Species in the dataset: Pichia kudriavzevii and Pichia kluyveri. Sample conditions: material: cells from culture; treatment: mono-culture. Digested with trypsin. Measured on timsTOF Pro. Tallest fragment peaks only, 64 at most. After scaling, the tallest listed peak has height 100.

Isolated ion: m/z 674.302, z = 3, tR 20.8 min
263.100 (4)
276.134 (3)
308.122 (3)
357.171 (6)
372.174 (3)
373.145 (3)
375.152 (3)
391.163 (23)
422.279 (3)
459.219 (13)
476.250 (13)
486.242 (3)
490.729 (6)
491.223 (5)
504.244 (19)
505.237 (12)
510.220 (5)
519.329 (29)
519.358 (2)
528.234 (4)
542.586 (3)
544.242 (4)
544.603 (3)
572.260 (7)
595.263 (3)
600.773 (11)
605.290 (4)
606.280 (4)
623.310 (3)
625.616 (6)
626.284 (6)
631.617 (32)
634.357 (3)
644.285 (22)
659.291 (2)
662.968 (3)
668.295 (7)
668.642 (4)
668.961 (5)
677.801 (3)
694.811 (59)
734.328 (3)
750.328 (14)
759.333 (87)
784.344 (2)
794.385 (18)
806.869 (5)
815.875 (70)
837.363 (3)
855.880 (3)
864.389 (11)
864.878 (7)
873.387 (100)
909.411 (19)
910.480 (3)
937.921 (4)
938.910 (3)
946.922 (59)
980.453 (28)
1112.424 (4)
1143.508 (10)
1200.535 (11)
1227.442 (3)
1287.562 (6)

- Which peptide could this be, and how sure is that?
  GAFDLETSGYADC[Carbamidomethyl]DPFKK, 99%

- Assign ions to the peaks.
  263.100,internal FD
276.134,b3
308.122,internal SGY
375.152,internal ETSG
391.163,b4
422.279,y3
476.250,a5
490.729,y8^2
504.244,b5
519.329,y4
572.260,y9^2
600.773,y10^2
631.617,y16^3
634.357,y5
644.285,y11^2
668.295,parent-H2O^3
694.811,y12^2
734.328,b7
750.328,y13-H2O^2
759.333,y13^2
794.385,y6
806.869,y14-H2O^2
815.875,y14^2
864.389,y15-H2O^2
864.878,y15-NH3^2
873.387,y15^2
909.411,y7
937.921,y16-H2O^2
946.922,y16^2
980.453,y8
1143.508,y9
1200.535,y10
1287.562,y11